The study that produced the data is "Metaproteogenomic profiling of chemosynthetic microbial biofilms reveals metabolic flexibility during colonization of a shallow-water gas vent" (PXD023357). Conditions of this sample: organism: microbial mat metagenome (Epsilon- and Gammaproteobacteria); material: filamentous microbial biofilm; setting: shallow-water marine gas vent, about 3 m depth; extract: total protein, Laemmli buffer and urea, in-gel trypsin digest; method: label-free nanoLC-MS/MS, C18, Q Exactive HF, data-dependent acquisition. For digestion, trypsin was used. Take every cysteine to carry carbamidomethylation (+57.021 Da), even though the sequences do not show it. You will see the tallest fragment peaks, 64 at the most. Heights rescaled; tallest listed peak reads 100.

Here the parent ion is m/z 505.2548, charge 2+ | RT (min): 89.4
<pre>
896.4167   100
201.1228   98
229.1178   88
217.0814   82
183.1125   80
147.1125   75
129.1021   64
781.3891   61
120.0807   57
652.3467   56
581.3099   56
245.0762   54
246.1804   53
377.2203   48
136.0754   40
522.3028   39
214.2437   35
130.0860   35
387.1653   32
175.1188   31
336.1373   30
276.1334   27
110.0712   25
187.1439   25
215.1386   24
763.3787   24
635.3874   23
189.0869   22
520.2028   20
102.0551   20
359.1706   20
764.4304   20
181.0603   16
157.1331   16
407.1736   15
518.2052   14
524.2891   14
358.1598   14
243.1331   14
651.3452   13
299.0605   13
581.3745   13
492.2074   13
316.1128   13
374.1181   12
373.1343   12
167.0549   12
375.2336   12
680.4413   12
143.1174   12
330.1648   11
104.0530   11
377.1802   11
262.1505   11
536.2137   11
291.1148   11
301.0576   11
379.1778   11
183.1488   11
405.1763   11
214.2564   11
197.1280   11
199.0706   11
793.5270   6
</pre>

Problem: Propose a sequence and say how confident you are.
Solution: {"LDEAGFMVK": "99%"}

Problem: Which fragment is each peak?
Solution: 147.11 (y1 +K), 246.18 (y2 +V), 377.22 (y3 +M), 524.29 (y4 +F), 581.31 (y5 +G), 652.35 (y6 +A), 781.39 (y7 +E), 896.42 (y8 +D), 229.12 (b2 +LD), 358.16 (b3 +E), 129.10 (y1-H2O), 130.09 (y1-NH3), 763.38 (y7-H2O), 201.12 (a2), 330.16 (a3), 217.08 (internal DE-CO), 245.08 (internal DE), 276.13 (internal AGF), 316.11 (internal DEA), 336.14 (internal GFM), 373.13 (internal DEAG), 405.18 (internal EAGF), 407.17 (internal AGFM), 102.06 (E immonium), 104.05 (M immonium), 120.08 (F immonium)

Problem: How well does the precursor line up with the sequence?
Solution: Theoretical m/z 505.2548; mass error 0.0 ppm.

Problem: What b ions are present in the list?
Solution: b2 and b3.

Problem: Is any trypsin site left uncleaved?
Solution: None present.

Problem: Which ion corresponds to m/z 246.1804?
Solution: mz=246.1804; ion=y2; description=the last 2 residues (VK), charge 1+